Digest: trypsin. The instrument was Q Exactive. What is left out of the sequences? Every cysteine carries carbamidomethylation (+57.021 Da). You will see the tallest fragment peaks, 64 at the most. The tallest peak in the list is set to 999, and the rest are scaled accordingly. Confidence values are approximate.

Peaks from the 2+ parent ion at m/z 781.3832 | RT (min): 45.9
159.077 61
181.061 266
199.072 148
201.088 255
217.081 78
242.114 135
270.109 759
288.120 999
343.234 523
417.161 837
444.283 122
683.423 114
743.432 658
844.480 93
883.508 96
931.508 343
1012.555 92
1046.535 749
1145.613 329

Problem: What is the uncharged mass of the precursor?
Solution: M = (m/z − 1.00728) × 2 = 1560.752 Da.

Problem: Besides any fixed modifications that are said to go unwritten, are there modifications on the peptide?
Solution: Yes. Present: acetylation on the N-terminus.

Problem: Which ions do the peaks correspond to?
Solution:
b3+	288.120
b4+	417.161
b3-H2O+	270.109
y10+	1046.535
y7+	743.432
y3+	343.234
y9+	931.508
y11+	1145.613
internal-AE	201.088
b2-H2O+	199.072
y4+	444.283
y8+	844.480
b2+	217.081
internal-SA	159.077

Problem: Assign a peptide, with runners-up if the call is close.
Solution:
  [Acetyl]-SSAEVDSTPTTTPVK	99%

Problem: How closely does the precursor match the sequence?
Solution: The calculated m/z is 781.3832, so the error is 0.0 ppm.